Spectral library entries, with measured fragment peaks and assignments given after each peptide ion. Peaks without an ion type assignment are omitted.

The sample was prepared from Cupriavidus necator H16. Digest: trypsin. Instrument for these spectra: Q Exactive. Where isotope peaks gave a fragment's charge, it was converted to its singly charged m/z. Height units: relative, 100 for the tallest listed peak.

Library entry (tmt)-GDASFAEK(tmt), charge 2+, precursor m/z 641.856
120.081 1 imm(F)
230.171 19 cleaved tag
287.193 2 b1
376.277 9 y1
402.220 13 b2
445.262 1 a3
473.257 4 b3
505.319 4 y2
532.295 2 a4
560.289 5 b4
576.357 4 y3
679.362 4 a5
707.357 5 b5
723.425 3 y4
750.400 1 a6
778.394 5 b6
810.457 3 y5
879.443 1 a7
881.494 6 y6
907.437 6 b7
996.520 1 y7
1282.707 100 parent
Posterior probability: 0.99

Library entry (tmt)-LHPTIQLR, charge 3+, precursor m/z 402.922
101.072 9 imm(Q)
110.072 77 imm(H)
112.088 10 imm(R-NH3)
158.093 14 y1-NH3
171.114 23 int. PT-CO
175.120 65 y1
181.098 10 int. PT-H2O
199.109 11 int. PT
230.171 100 cleaved tag
240.661 5 b2²⁺
242.151 8 int. IQ
271.178 6 y2-NH3
288.204 8 y2
315.261 44 a1
343.256 96 b1
399.236 7 y3-NH3
416.264 20 y3
452.320 24 a2
480.315 47 b2
529.348 38 y4
630.395 59 y5
660.406 13 b4-H2O
709.433 5 y6-H2O
727.449 24 y6
Posterior probability: 0.99

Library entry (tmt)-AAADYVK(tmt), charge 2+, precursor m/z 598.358
136.076 10 imm(Y)
230.171 68 cleaved tag
273.214 10 a1
301.209 14 b1
344.251 3 a2
372.246 9 b2
376.277 29 y1
443.283 5 b3
475.346 8 y2
558.310 25 b4
638.409 18 y3
721.374 11 b5
753.436 6 y4
820.443 7 b6
824.473 6 y5
895.508 6 y6
1195.710 100 parent
Posterior probability: 0.99